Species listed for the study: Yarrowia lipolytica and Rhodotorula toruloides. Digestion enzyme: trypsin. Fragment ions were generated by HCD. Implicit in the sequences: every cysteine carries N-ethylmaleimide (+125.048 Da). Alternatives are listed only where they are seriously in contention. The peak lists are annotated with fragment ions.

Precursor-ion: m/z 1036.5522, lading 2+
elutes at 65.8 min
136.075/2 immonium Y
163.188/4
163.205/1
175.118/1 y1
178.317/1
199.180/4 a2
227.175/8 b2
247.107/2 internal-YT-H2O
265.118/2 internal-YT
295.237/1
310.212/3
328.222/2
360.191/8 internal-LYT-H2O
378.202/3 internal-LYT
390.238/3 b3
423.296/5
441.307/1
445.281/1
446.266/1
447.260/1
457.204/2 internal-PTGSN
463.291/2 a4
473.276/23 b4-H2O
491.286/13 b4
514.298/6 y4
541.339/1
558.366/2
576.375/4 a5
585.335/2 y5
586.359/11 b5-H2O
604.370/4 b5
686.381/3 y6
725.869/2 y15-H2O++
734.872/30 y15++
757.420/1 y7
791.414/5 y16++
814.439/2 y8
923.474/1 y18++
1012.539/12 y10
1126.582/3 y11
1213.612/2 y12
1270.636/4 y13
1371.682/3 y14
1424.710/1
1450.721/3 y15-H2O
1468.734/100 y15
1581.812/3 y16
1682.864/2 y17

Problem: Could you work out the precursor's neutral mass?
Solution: 2071.090 Da = 2 × (m/z − 1.00728).

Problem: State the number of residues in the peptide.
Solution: The peptide is 20 residues long.

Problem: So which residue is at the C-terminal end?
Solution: Arginine, symbol R.

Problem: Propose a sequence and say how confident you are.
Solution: ILYTIPTGSNPTGATAPLER
Conf.: firm, 99%

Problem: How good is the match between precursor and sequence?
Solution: Since the calculated m/z is 1036.5548, the error works out to -2.5 ppm.

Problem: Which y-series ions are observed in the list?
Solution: y1, y4, y5, y6, y7, y8, y10, y11, y12, y13, y14, y15, y16, y17 and y18.

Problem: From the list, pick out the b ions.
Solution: b2, b3, b4 and b5.